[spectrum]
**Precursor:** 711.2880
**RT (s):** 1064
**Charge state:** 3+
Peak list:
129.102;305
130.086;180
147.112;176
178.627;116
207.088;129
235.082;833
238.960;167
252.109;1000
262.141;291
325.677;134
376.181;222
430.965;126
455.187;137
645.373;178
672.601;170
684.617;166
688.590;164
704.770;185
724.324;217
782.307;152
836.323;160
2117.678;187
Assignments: {"y1": 147.112, "y2": 262.141, "y3": 376.181, "y6": 724.324, "b2": 252.109, "b7": 782.307, "b12^2": 704.770, "y1-H2O": 129.102, "y1-NH3": 130.086, "b2-NH3": 235.082}
Sequence: NHEESNANM(ox)NNHNSFNDK
Assignment confidence: highly likely, 90%
Could also be: n/a
Mods: oxidation on M9
Calculated mass: 2130.8410 Da
Precursor mass error: +0.6 ppm
Cleavages seen: 6 of 17
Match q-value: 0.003
Species: Plasmodium falciparum
Measured neutral mass: 2130.842 Da

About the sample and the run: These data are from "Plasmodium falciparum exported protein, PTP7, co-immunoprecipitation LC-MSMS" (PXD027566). The sample was prepared from Plasmodium falciparum 3D7. Experimental condition: material: infected red blood cells, mid-trophozoite stage; genotype: PTP7-GFP endogenous tag; treatment: GFP-Trap pull-down of PTP7-GFP; time: mid-trophozoite stage; medium: RPMI 1640 with human serum and AlbuMAX II, human red blood cells; extract: co-immunoprecipitation eluate (GFP-Trap). Protease for the digest: trypsin. The data come from Q Exactive HF.